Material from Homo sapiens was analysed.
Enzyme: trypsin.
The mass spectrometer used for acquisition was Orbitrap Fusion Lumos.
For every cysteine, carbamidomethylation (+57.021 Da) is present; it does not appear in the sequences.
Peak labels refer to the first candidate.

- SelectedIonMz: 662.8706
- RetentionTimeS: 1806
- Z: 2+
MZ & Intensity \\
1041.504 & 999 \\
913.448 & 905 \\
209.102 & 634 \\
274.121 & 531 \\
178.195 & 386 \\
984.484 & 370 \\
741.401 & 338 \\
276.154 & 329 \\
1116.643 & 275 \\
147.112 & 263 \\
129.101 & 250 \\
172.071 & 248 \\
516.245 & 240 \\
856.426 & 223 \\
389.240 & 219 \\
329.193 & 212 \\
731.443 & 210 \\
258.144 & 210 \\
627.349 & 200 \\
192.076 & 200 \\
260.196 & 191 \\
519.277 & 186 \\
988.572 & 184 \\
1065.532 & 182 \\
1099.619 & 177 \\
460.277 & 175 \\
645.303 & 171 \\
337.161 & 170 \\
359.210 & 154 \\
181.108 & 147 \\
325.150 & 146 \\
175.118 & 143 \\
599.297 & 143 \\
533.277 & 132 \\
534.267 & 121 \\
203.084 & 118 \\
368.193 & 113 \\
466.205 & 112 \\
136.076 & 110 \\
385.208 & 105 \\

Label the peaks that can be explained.
m/z 147.11: y_1
m/z 260.20: y_2
m/z 731.44: y_6
m/z 988.57: y_8
m/z 1116.64: y_9
m/z 627.35: y_10^2+
m/z 209.10: b_2
m/z 337.16: b_3
m/z 466.21: b_4
m/z 1065.53: b_9
m/z 533.28: b_9^2+
m/z 129.10: y_1-H2O
m/z 1099.62: y_9-NH3
m/z 181.11: a_2

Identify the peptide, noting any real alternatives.
AHQEKPNFIIK, 99%

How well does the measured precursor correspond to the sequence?
Expected m/z 662.8722; deviation -2.5 ppm.

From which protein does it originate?
Histidine--tRNA ligase, mitochondrial (HARS2, P49590), residues 48 to 58.